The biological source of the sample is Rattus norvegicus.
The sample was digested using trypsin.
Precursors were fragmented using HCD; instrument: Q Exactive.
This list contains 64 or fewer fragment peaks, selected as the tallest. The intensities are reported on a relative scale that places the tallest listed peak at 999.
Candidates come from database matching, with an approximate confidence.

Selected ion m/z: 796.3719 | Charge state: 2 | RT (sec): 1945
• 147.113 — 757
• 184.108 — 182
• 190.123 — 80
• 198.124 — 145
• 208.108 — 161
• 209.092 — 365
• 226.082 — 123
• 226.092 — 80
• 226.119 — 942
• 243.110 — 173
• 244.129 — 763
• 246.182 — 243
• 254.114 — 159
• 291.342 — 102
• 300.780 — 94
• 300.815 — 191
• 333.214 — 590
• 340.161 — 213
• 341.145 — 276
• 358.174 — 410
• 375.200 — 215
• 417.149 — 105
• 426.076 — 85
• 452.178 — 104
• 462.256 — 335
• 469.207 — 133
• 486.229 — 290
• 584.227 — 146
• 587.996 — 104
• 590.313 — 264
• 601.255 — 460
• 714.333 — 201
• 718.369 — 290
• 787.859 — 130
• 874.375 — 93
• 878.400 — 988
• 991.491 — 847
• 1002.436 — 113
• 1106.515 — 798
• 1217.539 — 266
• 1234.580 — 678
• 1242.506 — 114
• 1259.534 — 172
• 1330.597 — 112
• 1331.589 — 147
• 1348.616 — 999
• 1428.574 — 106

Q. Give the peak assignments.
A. y1 = 147.11 | b2-18 = 226.12 | int(NQ) = 243.11 | b2 = 244.13 | y2 = 246.18 | y3 = 333.21 | b3-18 = 340.16 | b3-17 = 341.15 | b3 = 358.17 | y4 = 462.26 | b4-17 = 469.21 | b4 = 486.23 | b5-17 = 584.23 | y5 = 590.31 | b5 = 601.26 | b6 = 714.33 | y6 = 718.37 | precursor-17^2 = 787.86 | b7 = 874.38 | y7 = 878.40 | y8 = 991.49 | b8 = 1002.44 | y9 = 1106.52 | y10-17 = 1217.54 | y10 = 1234.58 | b10-17 = 1242.51 | b10 = 1259.53 | y11-18 = 1330.60 | y11-17 = 1331.59 | y11 = 1348.62

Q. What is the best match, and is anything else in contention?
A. {"DKNQDLC(cam)QQESVK": "99%"}

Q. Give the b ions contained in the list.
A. b2, b3, b4, b5, b6, b7, b8 and b10.